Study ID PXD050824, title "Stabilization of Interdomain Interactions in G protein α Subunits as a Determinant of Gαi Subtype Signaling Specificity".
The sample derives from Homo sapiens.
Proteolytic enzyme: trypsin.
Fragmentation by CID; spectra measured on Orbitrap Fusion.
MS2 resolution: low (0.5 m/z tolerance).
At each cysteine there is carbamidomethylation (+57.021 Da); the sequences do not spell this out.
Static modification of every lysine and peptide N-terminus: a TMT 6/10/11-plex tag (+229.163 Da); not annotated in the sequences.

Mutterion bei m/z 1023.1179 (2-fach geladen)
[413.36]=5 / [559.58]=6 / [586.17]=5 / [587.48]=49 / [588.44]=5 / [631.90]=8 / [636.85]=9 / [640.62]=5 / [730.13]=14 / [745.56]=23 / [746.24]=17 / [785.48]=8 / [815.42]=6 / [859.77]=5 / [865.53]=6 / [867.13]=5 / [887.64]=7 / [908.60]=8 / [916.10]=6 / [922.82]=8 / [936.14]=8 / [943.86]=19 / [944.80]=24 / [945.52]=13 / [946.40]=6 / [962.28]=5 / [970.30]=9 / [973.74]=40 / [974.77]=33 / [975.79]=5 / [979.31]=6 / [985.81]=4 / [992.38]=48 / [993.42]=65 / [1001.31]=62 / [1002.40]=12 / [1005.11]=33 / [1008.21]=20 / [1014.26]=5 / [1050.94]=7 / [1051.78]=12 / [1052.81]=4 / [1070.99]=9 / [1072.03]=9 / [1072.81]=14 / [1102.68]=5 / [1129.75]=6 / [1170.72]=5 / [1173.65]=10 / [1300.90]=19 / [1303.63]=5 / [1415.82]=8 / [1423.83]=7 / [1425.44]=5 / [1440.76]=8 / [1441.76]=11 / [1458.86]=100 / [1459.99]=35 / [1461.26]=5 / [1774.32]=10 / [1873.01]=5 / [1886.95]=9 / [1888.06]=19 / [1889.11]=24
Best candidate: KPTSAKPSSTTPR [0.99]
PTMs: only the fixed ones
Chemical formula: C81[13C]12H160N21[15N]3O26
Precursor mass error: -1.8 ppm
Bond coverage: 7 of 12
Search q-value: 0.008
Protein: Microtubule-associated protein 4 (MAP4, P27816)
Location: 907-919
Annotated peaks: a1 559.58; b1 587.48; b1 M+1 588.44; y12 2+ 730.13; y7 745.56; b3 785.48; b11 2+ 887.64; b12 2+ 936.14; b5 943.86; parent-H2O 2+ 1014.26; y8 1102.68; y9 1173.65; b6 1300.90; y12-H2O 1440.76; y12-NH3 1441.76; y12 1458.86; y12 M+1 1459.99; b11 1774.32